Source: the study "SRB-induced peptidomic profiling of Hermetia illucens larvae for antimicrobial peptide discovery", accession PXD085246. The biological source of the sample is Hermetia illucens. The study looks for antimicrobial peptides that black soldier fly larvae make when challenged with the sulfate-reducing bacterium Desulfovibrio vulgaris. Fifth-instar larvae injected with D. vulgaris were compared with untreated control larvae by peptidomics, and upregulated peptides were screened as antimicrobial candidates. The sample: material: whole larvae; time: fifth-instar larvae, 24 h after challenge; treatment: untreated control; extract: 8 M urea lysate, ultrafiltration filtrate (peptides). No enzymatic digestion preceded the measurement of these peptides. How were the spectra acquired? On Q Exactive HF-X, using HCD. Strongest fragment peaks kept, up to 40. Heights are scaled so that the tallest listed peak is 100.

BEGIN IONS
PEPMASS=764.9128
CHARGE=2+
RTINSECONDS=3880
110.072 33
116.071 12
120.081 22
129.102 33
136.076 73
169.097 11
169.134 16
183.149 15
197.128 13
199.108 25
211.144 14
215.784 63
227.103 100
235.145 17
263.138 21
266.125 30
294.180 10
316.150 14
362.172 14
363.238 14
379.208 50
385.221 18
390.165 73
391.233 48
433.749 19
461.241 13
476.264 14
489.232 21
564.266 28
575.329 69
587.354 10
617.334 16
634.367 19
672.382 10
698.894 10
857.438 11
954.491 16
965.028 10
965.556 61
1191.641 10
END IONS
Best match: GAHLPVPPPVPEYVG, 0.99
Mods: none; Theoretical neutral mass: 1527.8086 Da; Intensity explained: 77%; Bonds covered: 9 of 14; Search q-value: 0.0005; Taxon: Hermetia illucens; Order not shown by the fragments: G1-H3, P11-E12, Y13-G15
Peak assignments: 110.07 -> imm. H, 136.08 -> imm. Y, 169.13 -> internal PV-CO, 183.15 -> internal LP-CO, 197.13 -> internal PV, 199.11 -> internal PE-CO, 211.14 -> internal LP, 227.10 -> internal PE, 235.15 -> internal YV-CO, 263.14 -> internal YV, 266.13 -> b(3), 294.18 -> internal PVP, 379.21 -> b(4), 385.22 -> b(8)++, 390.17 -> internal PEY, 391.23 -> internal PVPP, 433.75 -> b(9)++, 476.26 -> b(5), 489.23 -> internal VPEY, 564.27 -> y(5), 575.33 -> b(6), 587.35 -> internal PVPPPV, 672.38 -> b(7), 857.44 -> y(8), 954.49 -> y(9), 965.56 -> b(10), 1191.64 -> b(12)